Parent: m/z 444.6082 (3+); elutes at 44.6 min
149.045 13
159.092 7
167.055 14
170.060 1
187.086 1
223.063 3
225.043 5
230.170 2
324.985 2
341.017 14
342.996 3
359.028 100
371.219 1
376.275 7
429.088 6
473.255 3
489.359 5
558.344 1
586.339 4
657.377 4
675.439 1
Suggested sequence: (+229.16)-DAGIAWLK(+229.16), 99%
Mods: a TMT 6/10/11-plex tag on the N-terminus and a TMT 6/10/11-plex tag on K8; Elemental formula: C57[13C]8H104N12[15N]2O15; Precursor mass error: +1.0 ppm; Bonds covered: 5 of 7; Observed mass: 1330.803 Da; Order not fixed by the main ion series: D1-G3
Explained peaks: 159.092 is Imm-W, 230.170 is tag ion, 376.275 is y1, 473.255 is b3, 489.359 is y2, 558.344 is a4, 586.339 is b4, 657.377 is b5, 675.439 is y3

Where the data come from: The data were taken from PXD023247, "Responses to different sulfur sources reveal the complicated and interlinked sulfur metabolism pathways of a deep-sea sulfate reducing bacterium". The material is from Oceanidesulfovibrio marinus. Protease: trypsin. The instrument was Q Exactive Plus, and the fragmentation method was HCD.